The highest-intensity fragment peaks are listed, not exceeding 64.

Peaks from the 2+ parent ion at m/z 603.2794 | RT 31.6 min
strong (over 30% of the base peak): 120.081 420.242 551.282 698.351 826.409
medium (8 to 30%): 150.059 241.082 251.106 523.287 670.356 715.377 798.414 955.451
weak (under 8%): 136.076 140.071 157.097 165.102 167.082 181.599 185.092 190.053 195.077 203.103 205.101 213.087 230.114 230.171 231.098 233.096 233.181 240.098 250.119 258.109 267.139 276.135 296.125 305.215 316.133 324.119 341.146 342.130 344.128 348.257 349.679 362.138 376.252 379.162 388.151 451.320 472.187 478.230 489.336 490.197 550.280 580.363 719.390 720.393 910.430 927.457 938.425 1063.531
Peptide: (tmtpro)-DMFQETM - 99%
Calculated mass: 1204.5429 Da
Bond coverage: 6 of 6
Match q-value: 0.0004
Species: Mus musculus
Peptide ends: one end was not made by the enzyme
Matched peaks: 120.081 is immonium F | 150.059 is y1 | 203.103 is int ET-CO | 213.087 is int ET-H2O | 230.114 is int QE-CO | 231.098 is int ET | 233.096 is y2-H2O | 240.098 is int QE-H2O | 251.106 is y2 | 258.109 is int QE | 276.135 is int FQ | 305.215 is whole tag | 362.138 is y3-H2O | 420.242 is b1 | 490.197 is y4-H2O | 523.287 is a2 | 551.282 is b2 | 670.356 is a3 | 698.351 is b3 | 798.414 is a4 | 826.409 is b4 | 927.457 is a5 | 938.425 is b5-NH3 | 955.451 is b5

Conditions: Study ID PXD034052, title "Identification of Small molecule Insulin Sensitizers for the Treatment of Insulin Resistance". Source organism: Mus musculus. Experimental condition: multiplex: pooled TMTpro-16plex channels of mixed experimental conditions. Proteins were digested with trypsin. Instrument: Orbitrap Eclipse; fragmentation: HCD.